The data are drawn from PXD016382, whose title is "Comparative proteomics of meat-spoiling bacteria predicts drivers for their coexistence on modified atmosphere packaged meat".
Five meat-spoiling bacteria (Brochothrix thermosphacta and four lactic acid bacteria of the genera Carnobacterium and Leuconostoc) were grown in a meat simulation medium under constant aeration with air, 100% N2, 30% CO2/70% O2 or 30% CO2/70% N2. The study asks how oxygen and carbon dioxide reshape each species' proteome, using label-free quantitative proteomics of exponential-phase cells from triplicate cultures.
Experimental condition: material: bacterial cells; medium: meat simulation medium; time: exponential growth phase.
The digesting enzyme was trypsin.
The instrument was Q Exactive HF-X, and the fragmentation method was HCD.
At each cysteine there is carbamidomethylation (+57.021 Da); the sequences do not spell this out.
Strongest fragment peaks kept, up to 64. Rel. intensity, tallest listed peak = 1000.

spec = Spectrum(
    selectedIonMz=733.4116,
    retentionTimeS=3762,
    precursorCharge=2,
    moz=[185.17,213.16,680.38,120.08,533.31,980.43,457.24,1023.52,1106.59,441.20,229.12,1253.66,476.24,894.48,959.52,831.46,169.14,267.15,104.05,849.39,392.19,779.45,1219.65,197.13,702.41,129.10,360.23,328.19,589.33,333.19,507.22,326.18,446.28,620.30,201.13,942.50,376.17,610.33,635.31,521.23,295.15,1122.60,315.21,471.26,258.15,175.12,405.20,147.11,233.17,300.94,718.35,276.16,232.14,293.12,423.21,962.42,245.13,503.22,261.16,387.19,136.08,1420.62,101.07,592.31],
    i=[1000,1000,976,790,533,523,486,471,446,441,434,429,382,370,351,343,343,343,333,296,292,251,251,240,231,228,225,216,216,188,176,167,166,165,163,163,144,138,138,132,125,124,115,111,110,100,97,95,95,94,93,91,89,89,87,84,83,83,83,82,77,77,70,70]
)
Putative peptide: VLFFQELIAEEK [almost certain]
Calculated monoisotopic mass: 1464.7864 Da | Error: +15.1 ppm | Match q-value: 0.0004
Annotation: 185.17 a2+; 213.16 b2+; 120.08 imm(F); 1106.59 y9+; 1253.66 y10+; 476.24 y4+; 959.52 y8+; 831.46 y7+; 702.41 y6+; 129.10 y1-H2O+; 360.23 b3+; 589.33 y5+; 942.50 y8-NH3+; 471.26 y8-H2O++; 258.15 y2-H2O+; 405.20 y3+; 147.11 y1+; 276.16 y2+; 423.21 internal FFQ; 387.19 y3-H2O+; 101.07 imm(Q)